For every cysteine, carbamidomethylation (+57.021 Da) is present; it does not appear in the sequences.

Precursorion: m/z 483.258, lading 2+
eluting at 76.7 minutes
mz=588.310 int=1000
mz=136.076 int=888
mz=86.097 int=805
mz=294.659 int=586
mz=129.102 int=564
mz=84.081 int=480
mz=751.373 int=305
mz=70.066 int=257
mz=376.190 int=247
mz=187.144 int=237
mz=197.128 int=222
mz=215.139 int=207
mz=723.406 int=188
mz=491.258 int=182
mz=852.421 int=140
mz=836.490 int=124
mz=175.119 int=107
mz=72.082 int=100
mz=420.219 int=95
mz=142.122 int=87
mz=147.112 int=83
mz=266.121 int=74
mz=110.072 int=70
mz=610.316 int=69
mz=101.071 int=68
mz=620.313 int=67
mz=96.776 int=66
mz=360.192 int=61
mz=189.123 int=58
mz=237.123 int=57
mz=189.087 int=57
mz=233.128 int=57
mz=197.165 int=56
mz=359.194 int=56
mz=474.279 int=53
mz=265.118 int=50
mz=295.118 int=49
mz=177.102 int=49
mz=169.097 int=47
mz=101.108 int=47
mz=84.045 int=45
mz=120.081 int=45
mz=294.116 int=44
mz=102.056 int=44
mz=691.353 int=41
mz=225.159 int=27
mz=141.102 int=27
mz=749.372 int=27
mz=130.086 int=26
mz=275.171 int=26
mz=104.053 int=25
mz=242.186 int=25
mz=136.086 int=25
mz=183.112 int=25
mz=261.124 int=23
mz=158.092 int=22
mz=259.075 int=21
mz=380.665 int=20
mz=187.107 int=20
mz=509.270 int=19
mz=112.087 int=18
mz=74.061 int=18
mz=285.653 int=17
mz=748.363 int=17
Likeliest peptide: ITYPASTGR (98%)
Mods: none | Formula: C42H68N12O14 | Calculated mass: 964.4978 Da | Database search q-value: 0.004 | Neutral mass: 964.501 Da
Interpreted peaks:
175.119: y1
420.219: y4
491.258: y5
588.310: y6
294.659: y6(2+)
751.373: y7
376.190: y7(2+)
852.421: y8
215.139: b2
158.092: y1-NH3
285.653: y6-H2O(2+)
197.128: b2-H2O
360.192: b3-H2O
187.144: a2
141.102: internal PA-CO
169.097: internal PA
189.087: internal ST
233.128: internal YP-CO
237.123: internal TY-CO
261.124: internal YP
265.118: internal TY
70.066: P immonium
74.061: T immonium
86.097: L/I immonium
112.087: R-NH3 immonium
136.076: Y immonium

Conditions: Peptides were produced with trypsin as the protease. Fragment spectra were generated by HCD and measured on Q Exactive.